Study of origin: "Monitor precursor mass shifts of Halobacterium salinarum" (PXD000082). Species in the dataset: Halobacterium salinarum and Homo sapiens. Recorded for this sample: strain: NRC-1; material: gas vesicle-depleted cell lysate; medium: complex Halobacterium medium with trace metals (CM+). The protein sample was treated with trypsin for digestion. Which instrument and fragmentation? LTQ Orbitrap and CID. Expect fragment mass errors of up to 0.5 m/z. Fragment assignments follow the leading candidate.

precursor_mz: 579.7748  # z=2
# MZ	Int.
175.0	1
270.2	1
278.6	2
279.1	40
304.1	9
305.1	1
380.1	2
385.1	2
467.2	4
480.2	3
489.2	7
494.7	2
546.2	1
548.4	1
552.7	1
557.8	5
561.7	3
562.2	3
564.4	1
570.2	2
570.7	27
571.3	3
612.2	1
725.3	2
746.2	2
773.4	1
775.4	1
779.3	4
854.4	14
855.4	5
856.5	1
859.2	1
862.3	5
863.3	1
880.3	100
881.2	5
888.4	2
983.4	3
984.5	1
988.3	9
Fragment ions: 279.1 -> y2 +PY | 380.1 -> y3 +T | 746.2 -> y6 +HND | 988.3 -> y8 +EI | 494.7 -> y8^2 | 779.3 -> b7 | 880.3 -> b8 +T | 489.2 -> b9^2 +P | 862.3 -> b8-H2O | 570.7 -> parent-H2O^2 | 881.2 -> b8+i
Proposed peptides:
#1 AVEIHNDTPY	high
Calculated mass: 1157.5353 Da; Error: -0.2 ppm; Protein match: Aldehyde dehydrogenase (aldY2, Q9HRB5); Residues: 405-414; Organism: Halobacterium salinarum; Precursor neutral mass: 1157.535 Da; Peptide ends: one end was not made by the enzyme